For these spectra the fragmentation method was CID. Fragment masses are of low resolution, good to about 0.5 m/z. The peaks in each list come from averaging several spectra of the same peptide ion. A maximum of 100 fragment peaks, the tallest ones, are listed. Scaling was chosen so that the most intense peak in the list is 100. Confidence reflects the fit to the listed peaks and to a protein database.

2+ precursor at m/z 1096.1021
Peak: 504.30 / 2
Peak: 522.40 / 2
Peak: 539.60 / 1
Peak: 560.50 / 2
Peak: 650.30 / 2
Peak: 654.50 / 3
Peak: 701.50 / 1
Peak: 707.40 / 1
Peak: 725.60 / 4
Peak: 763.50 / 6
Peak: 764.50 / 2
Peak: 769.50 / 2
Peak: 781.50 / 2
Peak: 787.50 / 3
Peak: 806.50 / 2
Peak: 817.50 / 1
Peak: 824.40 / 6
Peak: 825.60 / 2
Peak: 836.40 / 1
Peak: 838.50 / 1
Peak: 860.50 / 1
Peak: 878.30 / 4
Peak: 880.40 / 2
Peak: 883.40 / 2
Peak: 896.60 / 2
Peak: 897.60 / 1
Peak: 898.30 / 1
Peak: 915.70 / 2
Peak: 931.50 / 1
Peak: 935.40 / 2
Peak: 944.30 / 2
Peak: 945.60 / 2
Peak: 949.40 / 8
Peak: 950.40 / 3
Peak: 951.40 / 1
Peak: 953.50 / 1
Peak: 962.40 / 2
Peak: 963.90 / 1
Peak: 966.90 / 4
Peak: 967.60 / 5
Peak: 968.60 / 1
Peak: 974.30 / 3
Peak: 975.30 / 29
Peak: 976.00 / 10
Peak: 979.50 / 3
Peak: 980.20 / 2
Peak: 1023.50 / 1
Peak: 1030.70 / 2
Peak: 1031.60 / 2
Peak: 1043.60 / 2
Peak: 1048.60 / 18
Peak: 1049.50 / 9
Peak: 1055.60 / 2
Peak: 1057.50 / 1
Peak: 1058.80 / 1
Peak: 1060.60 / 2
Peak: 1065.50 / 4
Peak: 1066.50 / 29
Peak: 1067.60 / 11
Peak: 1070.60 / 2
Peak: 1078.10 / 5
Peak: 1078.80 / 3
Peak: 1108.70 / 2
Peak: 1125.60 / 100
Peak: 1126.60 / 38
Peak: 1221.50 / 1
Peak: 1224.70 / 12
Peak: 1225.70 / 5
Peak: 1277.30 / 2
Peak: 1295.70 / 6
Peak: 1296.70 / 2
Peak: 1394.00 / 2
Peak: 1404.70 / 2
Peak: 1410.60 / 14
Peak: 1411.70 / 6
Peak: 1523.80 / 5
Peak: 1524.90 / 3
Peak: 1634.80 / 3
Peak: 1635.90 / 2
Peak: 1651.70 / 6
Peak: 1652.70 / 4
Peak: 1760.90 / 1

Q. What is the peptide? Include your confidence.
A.
1. ELPSIQIDAVPIQNLENAVK (very high)

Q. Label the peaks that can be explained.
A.
650.30 → b(6)-H2O
763.50 → b(7)-H2O
764.50 → b(7)-H2O isotope
781.50 → b(7)
787.50 → y(7)
878.30 → b(8)-H2O
949.40 → b(9)-H2O
967.60 → b(9)
968.60 → b(9) isotope
975.30 → y(18)^2+
1031.60 → y(19)^2+
1048.60 → b(10)-H2O
1066.50 → b(10)
1067.60 → b(10) isotope
1125.60 → y(10)
1126.60 → y(10) isotope
1224.70 → y(11)
1225.70 → y(11) isotope
1295.70 → y(12)
1296.70 → y(12) isotope
1410.60 → y(13)
1411.70 → y(13) isotope
1523.80 → y(14)
1524.90 → y(14) isotope
1634.80 → y(15)-NH3
1635.90 → y(15)-NH3 isotope

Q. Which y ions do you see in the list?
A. y7, y10, y11, y12, y13, y14, y18 and y19.